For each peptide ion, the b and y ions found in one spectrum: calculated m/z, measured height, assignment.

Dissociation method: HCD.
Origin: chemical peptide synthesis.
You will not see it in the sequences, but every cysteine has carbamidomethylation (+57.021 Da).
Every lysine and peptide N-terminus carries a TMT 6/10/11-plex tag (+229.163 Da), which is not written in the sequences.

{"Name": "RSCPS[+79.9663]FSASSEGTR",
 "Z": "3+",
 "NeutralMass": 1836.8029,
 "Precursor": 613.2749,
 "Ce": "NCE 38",
 "mz": [175.119, 193.639, 237.155, 317.171, 333.188, 365.697, 386.271, 462.231, 473.303, 549.263, 633.334, 636.295, 707.332, 794.364, 941.432],
 "ab": [930, 120, 120, 580, 740, 260, 60, 250, 110, 420, 120, 840, 840, 1000, 260],
 "annotation": ["y1", "b1 2+", "b2 2+", "b3 2+", "y3", "b4 2+", "b1", "y4", "b2", "y5", "b3", "y6", "y7", "y8", "y9"]}

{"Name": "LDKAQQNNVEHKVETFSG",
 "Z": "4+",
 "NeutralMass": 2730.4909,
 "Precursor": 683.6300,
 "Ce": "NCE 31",
 "mz": [507.821, 628.872, 685.893, 698.407, 735.427, 799.949],
 "ab": [333, 333, 1000, 333, 333, 667],
 "annotation": ["b5 2+", "b7 2+", "b8 2+", "b12 3+", "b9 2+", "b10 2+"]}

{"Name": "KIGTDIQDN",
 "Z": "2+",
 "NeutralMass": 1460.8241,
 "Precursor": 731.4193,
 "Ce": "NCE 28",
 "mz": [133.061, 248.088, 376.146, 429.794, 487.308, 489.230, 543.850, 587.428, 607.879, 665.393, 700.512, 875.411, 973.608, 1086.692],
 "ab": [20, 30, 60, 30, 660, 20, 180, 70, 430, 1000, 30, 10, 40, 40],
 "annotation": ["y1", "y2", "y3", "b4 2+", "b5 2+", "y4", "b6 2+", "b1", "b7 2+", "b8 2+", "b2", "y8", "b5", "b6"]}